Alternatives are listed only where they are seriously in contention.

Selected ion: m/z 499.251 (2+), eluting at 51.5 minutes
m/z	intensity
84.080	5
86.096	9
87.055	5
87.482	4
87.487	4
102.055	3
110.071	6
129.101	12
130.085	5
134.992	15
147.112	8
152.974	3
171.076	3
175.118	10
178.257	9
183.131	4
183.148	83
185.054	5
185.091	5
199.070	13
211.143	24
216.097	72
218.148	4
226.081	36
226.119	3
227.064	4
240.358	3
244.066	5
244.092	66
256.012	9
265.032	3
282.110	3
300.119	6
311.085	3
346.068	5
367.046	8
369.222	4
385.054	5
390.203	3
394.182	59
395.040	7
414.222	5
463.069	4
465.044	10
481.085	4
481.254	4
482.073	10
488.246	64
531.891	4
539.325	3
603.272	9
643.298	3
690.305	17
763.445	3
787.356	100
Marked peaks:
175.118  y1+
488.246  y4+
603.272  y5+
690.305  y6+
787.356  y7+
394.182  y7++
211.143  b2+
183.148  a2+
185.091  int PS
282.110  int PSD-H2O
300.119  int PSD
86.096  imm L/I
102.055  imm E
Suggested sequence: PIPSDPSER
Probability correct: 0.99
Mods: none | Formula: C42H68N12O16 | Intensity explained: 50% | Measured neutral mass: 996.487 Da

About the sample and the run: Sample conditions: organism: Saccharomyces cerevisiae. The digest was prepared with trypsin. How were the ions fragmented? By HCD.